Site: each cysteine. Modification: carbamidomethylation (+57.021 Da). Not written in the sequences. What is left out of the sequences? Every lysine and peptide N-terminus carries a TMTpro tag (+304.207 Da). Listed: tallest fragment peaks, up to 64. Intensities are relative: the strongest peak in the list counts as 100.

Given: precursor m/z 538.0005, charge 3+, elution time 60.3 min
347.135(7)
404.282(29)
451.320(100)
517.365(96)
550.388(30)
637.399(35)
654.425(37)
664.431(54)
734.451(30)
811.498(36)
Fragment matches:
404.282 b1
451.320 y1
517.365 b2
550.388 y2
654.425 b3
664.431 y3
811.498 y4
Best match: VLHFFNVK - very high, 99%
PTMs: only the fixed ones
Calculated monoisotopic mass: 1610.9794 Da
Error: +0.2 ppm
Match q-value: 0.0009
Species: Homo sapiens
Order not fixed by the main ion series: none

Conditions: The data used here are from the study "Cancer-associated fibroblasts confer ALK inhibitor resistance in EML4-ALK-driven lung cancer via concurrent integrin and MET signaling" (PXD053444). Sample organism: Homo sapiens. The sample: run type: fraction series; extract: whole proteome (no phospho-enrichment); tmt channels: vehicle (DMSO) or ALK inhibitor (AL1), monoculture or coculture with fibroblasts, 4 replicates each; fraction: 15. Peptides were generated by digestion with trypsin. The instrument was Q Exactive.